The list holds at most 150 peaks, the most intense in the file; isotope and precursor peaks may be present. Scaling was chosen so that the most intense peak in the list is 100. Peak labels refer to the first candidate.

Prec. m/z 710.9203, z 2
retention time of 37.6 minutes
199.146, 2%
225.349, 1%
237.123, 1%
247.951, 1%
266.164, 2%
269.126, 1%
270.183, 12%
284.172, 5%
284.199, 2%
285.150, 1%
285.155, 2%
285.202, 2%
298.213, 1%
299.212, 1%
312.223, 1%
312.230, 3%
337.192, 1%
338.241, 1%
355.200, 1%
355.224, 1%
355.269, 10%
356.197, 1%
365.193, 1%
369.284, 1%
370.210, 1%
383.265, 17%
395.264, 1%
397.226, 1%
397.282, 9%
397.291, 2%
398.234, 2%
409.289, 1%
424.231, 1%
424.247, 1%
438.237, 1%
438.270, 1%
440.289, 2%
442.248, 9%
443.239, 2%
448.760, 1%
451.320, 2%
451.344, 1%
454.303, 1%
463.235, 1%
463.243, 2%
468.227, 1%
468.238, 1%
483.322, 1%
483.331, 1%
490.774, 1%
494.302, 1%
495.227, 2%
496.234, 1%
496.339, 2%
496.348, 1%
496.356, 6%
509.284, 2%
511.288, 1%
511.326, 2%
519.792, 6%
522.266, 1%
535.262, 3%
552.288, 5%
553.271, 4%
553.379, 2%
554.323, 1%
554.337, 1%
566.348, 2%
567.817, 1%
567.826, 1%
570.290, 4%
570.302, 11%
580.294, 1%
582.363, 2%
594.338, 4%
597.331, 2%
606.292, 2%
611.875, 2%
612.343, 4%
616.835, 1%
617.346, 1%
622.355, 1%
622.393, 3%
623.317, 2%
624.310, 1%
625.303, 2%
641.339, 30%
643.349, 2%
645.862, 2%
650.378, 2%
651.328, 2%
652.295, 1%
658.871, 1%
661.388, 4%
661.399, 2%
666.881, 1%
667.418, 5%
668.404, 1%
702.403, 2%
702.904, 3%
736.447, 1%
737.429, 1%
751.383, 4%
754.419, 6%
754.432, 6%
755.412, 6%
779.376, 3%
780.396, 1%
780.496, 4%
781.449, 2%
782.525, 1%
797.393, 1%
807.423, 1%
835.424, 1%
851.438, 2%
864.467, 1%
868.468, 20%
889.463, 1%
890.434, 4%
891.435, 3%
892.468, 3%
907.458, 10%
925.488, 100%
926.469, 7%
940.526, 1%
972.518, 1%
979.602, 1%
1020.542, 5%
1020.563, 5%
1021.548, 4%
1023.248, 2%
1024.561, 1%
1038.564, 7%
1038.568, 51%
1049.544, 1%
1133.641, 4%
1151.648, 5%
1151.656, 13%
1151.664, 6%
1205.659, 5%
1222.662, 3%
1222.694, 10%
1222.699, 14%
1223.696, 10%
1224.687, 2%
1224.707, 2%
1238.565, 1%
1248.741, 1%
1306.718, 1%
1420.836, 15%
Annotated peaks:
b2: 199.15
y2-18: 266.16
b3: 270.18
y2: 284.17
internal-VAL: 284.20
internal-LGN: 285.16
internal-ALL: 298.21
internal-GNIA: 356.20
b4: 383.27
internal-VALL: 397.28
y4-18: 424.23
y4: 442.25
y9^2+: 463.24
b5: 496.36
y10^2+: 519.79
y5-18: 552.29
y5-17: 553.27
b6: 553.38
y11-17^2+: 567.83
y5: 570.30
y6-18: 623.32
y6-17: 624.31
y6: 641.34
b7-17: 650.38
y13^2+: 661.39
b7: 667.42
parent-17^2+: 702.40
y7: 754.42
b8: 780.50
y8-17: 851.44
y8: 868.47
y9-18: 907.46
y9: 925.49
b10: 979.60
y10-18: 1020.56
y10: 1038.57
y11-18: 1133.64
y11: 1151.66
y12-17: 1205.66
y12: 1222.69
y12 M+1: 1223.70
y12 M+2: 1224.71
parent: 1420.84
Possible sequences:
1. VVALLGNIAQSAHK, probability 0.99
Modified residues: none
Calculated monoisotopic mass: 1419.8198 Da
Error: +4.4 ppm
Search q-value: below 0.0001
Residues the ladder does not order: S11-A12, H13-K14

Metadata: Source species: Chryseobacterium nematophagum. Sample details: material: culture supernatant (secreted proteins); time: overnight culture; extract: TCA precipitation. For digestion, trypsin was used. Instrument for these spectra: timsTOF HT.